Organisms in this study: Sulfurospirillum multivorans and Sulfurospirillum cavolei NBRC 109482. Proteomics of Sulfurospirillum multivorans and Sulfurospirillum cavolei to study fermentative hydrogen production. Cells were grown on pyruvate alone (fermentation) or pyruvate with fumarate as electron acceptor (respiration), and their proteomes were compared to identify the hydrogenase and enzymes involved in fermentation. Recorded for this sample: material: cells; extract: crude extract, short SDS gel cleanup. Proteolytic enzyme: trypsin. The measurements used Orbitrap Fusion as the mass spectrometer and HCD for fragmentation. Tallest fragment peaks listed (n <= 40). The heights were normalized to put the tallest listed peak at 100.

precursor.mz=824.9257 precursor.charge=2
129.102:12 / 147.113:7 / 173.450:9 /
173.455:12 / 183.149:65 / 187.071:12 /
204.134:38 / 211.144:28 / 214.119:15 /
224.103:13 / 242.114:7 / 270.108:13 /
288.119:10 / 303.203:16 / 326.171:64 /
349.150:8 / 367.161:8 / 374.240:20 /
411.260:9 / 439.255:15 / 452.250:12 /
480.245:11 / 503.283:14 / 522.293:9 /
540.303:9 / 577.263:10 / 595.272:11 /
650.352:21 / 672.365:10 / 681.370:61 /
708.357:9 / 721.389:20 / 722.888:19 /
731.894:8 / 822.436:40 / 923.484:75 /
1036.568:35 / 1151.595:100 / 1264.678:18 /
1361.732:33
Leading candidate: EGTPIDLTTAFEAVGK [confident]
PTMs: none
Calculated mass: 1647.8356 Da
Precursor mass error: +0.8 ppm
Neutral mass: 1647.837 Da
Assigned peaks: y1 +K = 147.11, y2 +G = 204.13, y3 +V = 303.20, y4 +A = 374.24, y5 +E = 503.28, y6 +F = 650.35, y7 +A = 721.39, y8 +T = 822.44, y9 +T = 923.48, y10 +L = 1036.57, y11 +D = 1151.60, y12 +I = 1264.68, y13 +P = 1361.73, y13++ = 681.37, y14++ +T = 731.89, b2 +EG = 187.07, b3 +T = 288.12, y1-H2O = 129.10, y13-H2O++ = 672.37, y14-H2O++ = 722.89, b3-H2O = 270.11, b4-H2O = 367.16, b5-H2O = 480.25, b6-H2O = 595.27, b7-H2O = 708.36, int(PI-CO) = 183.15, int(PI) = 211.14, int(PID) = 326.17, int(PIDL) = 439.26, int(PIDLT) = 540.30